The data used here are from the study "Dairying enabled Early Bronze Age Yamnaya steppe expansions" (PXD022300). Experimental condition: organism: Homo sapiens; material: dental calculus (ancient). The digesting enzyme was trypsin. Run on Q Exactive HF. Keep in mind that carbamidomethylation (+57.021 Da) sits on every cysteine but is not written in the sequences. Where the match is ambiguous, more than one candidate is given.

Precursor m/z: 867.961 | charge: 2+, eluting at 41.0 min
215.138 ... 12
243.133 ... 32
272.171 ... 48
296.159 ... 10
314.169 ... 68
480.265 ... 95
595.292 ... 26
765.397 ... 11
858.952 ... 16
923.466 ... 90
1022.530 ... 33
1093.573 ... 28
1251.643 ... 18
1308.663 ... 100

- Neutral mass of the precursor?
  (m/z − 1.00728) × 2 = 1733.907 Da.

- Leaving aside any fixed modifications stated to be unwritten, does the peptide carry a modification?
  Affirmative: deamidation on N14.

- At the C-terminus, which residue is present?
  The residue is arginine (R).

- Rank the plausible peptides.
  ELAIGGTAVGTGLN[Deamidated]AHPR - almost certain, 99%

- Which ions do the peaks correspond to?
  y2 = 272.17, y4 = 480.27, y5 = 595.29, y7 = 765.40, y9 = 923.47, y10 = 1022.53, y11 = 1093.57, y13 = 1251.64, y14 = 1308.66, b2 = 243.13, b3 = 314.17, b3-H2O = 296.16, a2 = 215.14, precursor-H2O++ = 858.95

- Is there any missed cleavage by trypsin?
  No missed sites.